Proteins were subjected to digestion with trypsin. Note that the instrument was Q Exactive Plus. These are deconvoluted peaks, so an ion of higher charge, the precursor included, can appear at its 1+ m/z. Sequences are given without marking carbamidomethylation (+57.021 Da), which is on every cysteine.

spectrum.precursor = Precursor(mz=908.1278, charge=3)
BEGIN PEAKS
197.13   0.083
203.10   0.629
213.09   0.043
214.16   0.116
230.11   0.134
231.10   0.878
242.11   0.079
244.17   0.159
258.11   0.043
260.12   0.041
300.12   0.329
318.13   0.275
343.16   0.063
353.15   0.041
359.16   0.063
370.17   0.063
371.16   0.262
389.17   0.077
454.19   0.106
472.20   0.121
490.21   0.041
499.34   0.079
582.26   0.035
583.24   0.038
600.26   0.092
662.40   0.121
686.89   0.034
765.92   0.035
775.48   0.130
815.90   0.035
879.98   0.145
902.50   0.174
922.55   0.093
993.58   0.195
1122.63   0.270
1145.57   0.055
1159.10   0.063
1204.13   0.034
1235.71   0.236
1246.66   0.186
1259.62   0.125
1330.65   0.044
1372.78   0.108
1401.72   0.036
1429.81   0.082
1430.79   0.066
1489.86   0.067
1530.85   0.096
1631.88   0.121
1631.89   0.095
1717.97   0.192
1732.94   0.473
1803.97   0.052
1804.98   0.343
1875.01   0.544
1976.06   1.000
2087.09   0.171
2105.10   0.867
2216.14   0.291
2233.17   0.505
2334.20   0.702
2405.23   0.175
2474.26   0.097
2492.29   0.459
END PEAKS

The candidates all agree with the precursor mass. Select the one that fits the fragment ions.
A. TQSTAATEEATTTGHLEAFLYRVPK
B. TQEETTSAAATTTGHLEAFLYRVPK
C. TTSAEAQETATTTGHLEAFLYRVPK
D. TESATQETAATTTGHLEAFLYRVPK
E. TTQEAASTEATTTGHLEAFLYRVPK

Select D (TESATQETAATTTGHLEAFLYRVPK). How many b and y ions match? 18 for A, 20 for B, 20 for C, 29 for D and 18 for E.

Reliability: firm
Assigned peaks: 244.17 [y2+]; 499.34 [y4+]; 662.40 [y5+]; 775.48 [y6+]; 922.55 [y7+]; 993.58 [y8+]; 1122.63 [y9+]; 1235.71 [y10+]; 1372.78 [y11+]; 686.89 [y11++]; 1429.81 [y12+]; 1530.85 [y13+]; 765.92 [y13++]; 1631.89 [y14+]; 1732.94 [y15+]; 1803.97 [y16+]; 902.50 [y16++]; 1875.01 [y17+]; 1976.06 [y18+]; 2105.10 [y19+]; 2233.17 [y20+]; 2334.20 [y21+]; 2405.23 [y22+]; 2492.29 [y23+]; 1246.66 [y23++]; 231.10 [b2+]; 318.13 [b3+]; 389.17 [b4+]; 490.21 [b5+]; 2087.09 [y19-H2O+]; 2216.14 [y20-NH3+]; 1159.10 [y21-NH3++]; 2474.26 [y23-H2O+]; 213.09 [b2-H2O+]; 300.12 [b3-H2O+]; 371.16 [b4-H2O+]; 472.20 [b5-H2O+]; 600.26 [b6-H2O+]; 203.10 [a2+]; 197.13 [int. VP]; 230.11 [int. TQ]; 242.11 [int. SAT-H2O]; 258.11 [int. QE]; 260.12 [int. SAT]; 359.16 [int. TQE]